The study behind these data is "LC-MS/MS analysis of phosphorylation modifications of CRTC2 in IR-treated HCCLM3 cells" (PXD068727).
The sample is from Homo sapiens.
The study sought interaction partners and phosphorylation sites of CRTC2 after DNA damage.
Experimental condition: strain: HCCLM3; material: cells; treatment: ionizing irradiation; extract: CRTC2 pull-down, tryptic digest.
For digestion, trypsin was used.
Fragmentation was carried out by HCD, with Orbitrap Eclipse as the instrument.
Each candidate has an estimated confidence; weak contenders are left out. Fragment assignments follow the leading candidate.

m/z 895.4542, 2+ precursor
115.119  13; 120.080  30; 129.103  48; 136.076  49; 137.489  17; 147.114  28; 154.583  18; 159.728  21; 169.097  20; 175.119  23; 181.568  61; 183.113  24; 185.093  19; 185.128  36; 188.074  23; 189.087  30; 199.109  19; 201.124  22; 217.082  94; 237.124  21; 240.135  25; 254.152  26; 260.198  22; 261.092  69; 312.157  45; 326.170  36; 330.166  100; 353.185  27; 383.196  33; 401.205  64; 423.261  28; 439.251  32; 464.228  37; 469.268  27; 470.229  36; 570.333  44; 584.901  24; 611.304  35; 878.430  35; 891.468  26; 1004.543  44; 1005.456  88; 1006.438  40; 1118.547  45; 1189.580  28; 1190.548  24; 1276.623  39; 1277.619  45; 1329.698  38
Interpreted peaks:
b3	330.166
b2	217.082
y8	1005.456
b4	401.205
imm Y	136.076
y1-H2O	129.103
y9	1118.547
b3-H2O	312.157
y11 M+1	1277.619
y4	570.333
y11	1276.623
int(LA)	185.128
b4-H2O	383.196
a2	189.087
imm F	120.080
y10	1189.580
y1	147.114
y3	423.261
int(LS-H2O)	183.113
y2	260.198
int(LS)	201.124
Best hit: SELALSALGGC[Cysteinyl]VFYLK
Estimated confidence: 85%
PTMs: cysteinylation on C11; Chemical formula: C80H128N18O24S2; Monoisotopic mass: 1788.8790 Da; Intensity explained: 53%; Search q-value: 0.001; Observed mass: 1788.894 Da; Order not fixed by the main ion series: S1-E2, G9-V12